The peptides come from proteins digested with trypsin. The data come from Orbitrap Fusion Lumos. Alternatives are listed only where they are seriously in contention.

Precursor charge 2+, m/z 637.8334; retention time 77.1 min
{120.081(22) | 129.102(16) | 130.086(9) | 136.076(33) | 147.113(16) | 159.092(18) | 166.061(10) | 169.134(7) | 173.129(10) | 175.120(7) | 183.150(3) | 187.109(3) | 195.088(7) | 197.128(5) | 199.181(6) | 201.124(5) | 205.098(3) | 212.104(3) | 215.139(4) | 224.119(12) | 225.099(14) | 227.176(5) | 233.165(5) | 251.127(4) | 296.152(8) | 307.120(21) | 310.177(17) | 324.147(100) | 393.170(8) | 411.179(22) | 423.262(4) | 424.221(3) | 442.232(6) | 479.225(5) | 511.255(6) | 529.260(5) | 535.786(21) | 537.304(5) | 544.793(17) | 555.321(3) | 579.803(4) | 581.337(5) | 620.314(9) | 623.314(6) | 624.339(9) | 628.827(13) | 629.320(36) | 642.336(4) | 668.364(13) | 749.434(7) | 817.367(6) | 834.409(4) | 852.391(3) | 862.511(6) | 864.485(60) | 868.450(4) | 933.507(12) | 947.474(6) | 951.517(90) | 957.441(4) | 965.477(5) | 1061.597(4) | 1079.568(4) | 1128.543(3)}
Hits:
1. WHSPVSGTIYK - 0.99
PTMs: none | Monoisotopic mass: 1273.6455 Da | Explained intensity: 71% | Cleavages seen: 8 of 10 | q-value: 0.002 | Precursor neutral mass: 1273.652 Da | Order not fixed by the main ion series: P4-V5, G7-T8
Peak annotations: 129.102 (y1-H2O) | 130.086 (y1-NH3) | 136.076 (Y immonium) | 147.113 (y1) | 159.092 (W immonium) | 169.134 (internal-PV-CO) | 187.109 (internal-VS) | 197.128 (internal-PV) | 215.139 (internal-TI) | 225.099 (internal-HS) | 296.152 (a2) | 310.177 (y2) | 324.147 (b2) | 393.170 (b3-H2O) | 411.179 (b3) | 423.262 (y3) | 442.232 (internal-PVSGT) | 535.786 (y10-H2O 2+) | 544.793 (y10 2+) | 581.337 (y5) | 628.827 (prec-H2O 2+) | 629.320 (prec-NH3 2+) | 668.364 (y6) | 864.485 (y8) | 933.507 (y9-H2O) | 947.474 (b9-H2O) | 951.517 (y9) | 1128.543 (b10)